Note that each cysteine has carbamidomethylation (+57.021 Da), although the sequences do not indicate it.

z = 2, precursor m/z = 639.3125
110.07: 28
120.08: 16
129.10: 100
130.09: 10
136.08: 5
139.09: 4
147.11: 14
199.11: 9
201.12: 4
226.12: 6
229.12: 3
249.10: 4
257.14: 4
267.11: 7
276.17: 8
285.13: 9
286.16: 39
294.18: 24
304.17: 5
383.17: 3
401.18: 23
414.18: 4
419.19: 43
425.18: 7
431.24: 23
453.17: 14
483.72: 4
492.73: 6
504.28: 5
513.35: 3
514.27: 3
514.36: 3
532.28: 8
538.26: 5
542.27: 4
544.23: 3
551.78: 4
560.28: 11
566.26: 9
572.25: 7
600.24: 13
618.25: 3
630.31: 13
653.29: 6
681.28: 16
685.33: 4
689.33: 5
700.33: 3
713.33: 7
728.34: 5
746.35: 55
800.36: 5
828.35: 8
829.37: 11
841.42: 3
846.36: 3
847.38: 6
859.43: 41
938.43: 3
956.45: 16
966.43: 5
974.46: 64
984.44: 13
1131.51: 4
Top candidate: unknown
Precursor neutral mass: 1276.610 Da

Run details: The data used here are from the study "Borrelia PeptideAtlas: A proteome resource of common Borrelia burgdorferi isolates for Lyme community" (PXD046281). Species sampled: Borreliella burgdorferi. Experimental condition: run type: fraction series; strain: B31-5A4; extract: total proteome, high pH reversed-phase fractionation; fraction: fraction 12.